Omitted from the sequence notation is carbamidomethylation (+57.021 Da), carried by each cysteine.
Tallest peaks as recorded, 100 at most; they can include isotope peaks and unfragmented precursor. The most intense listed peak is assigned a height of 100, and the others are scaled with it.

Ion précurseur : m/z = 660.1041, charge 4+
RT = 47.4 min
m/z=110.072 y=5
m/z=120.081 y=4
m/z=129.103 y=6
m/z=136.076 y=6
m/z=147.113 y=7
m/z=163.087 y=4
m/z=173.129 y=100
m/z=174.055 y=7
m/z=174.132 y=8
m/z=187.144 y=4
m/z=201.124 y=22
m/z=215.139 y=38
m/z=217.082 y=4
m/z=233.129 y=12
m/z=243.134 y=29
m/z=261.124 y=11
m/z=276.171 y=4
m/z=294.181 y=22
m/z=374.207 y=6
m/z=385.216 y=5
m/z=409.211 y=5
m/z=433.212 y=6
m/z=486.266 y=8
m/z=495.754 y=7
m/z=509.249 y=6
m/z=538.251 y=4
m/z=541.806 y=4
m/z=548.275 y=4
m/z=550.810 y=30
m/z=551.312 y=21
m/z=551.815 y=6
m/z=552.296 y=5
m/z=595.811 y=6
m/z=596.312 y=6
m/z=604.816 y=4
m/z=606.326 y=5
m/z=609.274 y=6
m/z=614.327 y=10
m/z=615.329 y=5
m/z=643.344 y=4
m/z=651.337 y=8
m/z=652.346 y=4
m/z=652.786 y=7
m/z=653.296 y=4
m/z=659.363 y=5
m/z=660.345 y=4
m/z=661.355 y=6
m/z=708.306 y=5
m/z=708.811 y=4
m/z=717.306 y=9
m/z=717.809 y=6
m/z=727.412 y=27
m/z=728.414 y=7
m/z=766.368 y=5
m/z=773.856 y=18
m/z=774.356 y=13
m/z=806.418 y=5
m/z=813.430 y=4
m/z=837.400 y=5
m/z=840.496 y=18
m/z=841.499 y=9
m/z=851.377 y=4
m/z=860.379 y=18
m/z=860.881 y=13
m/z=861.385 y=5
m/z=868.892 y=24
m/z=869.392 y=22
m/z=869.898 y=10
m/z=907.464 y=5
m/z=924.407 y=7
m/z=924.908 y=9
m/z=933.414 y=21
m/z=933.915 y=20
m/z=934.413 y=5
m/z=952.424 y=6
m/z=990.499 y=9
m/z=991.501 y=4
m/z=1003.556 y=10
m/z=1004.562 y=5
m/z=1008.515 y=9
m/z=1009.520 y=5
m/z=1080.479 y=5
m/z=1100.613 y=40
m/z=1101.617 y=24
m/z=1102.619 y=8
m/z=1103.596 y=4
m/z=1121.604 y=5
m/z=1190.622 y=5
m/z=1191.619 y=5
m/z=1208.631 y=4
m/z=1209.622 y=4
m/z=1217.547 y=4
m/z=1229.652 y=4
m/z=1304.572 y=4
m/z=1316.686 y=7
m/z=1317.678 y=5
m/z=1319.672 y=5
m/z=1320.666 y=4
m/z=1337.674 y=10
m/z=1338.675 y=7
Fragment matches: 147.113 = y1 +K, 385.216 = y3 +HT, 486.266 = y4 +T, 614.327 = y5 +Q, 727.412 = y6 +I, 840.496 = y7 +I, 1003.556 = y8 +Y, 1100.613 = y9 +P, 550.810 = y9(2+), 1229.652 = y10 +E, 1316.686 = y11 +S, 1190.622 = y21(2+), 201.124 = b2 +SL, 806.418 = b8, 907.464 = b9 +T, 1208.631 = b12 +VTT, 604.816 = b12(2+), 129.103 = y1-18, 541.806 = y9-18(2+), 606.326 = y10-18(2+), 595.811 = b12-18(2+), 173.129 = a2, 187.144 = internal-TI-28, 215.139 = internal-TI, 217.082 = internal-SE, 233.129 = internal-PY-28, 261.124 = internal-PY, 374.207 = internal-PYI, 110.072 = H immonium, 136.076 = Y immonium, 174.132 = a2 iso1, 551.312 = y9(2+) iso1, 551.815 = y9(2+) iso2, 596.312 = b12-18(2+) iso1, 615.329 = y5 iso1, 728.414 = y6 iso1, 841.499 = y7 iso1, 1004.562 = y8 iso1, 1101.617 = y9 iso1, 1102.619 = y9 iso2, 1317.678 = y11 iso1
Best hit: SLGNSLHPTVTTISEPYIIQTHTK, 0.98
Calculated monoisotopic mass: 2636.3810 Da | Error: +2.4 ppm | Share of listed intensity explained: 53% | Protein: Leucine-rich repeat-containing protein 4 (LRRC4, Q9HBW1) | Protein's organism: Homo sapiens | Neutral mass: 2636.387 Da | Residues the ladder does not order: S1-L2, N4-P8, V10-T12, H22-T23

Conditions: The sample derives from Homo sapiens. Fragmented by HCD.